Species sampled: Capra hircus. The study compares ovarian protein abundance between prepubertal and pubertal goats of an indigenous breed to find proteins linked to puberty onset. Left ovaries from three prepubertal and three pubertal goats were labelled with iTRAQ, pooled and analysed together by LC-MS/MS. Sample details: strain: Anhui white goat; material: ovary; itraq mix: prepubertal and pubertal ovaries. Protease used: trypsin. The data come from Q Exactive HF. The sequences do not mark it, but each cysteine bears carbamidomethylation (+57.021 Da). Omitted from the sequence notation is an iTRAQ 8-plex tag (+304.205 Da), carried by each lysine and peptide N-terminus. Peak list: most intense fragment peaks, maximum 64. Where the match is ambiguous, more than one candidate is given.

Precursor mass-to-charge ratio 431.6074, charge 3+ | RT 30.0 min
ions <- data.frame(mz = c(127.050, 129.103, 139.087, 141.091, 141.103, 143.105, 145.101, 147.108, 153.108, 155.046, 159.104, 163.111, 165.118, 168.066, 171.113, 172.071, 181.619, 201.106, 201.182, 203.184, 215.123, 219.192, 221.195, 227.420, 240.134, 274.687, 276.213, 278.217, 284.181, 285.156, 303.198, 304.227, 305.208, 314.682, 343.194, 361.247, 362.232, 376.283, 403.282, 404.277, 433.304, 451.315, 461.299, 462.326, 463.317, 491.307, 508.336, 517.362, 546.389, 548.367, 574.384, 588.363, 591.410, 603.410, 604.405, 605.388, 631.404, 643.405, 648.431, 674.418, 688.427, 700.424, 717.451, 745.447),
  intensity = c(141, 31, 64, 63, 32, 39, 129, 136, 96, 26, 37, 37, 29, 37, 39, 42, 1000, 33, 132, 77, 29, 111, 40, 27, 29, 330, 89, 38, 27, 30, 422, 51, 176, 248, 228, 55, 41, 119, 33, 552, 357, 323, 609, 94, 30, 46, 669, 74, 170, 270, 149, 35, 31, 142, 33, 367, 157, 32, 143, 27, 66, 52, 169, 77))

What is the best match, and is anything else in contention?
VGVQGPK
How sure: 95%
Also possible: none found

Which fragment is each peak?
y(2)++ (274.687), int. GVQ (285.156), y(3)++ (303.198), tag ion (305.208), a(1) (376.283), b(1) (404.277), a(2) (433.304), y(1) (451.315), b(2) (461.299), y(2) (548.367), y(3)-NH3 (588.363), y(3) (605.388), b(4) (688.427), a(5) (717.451), b(5) (745.447)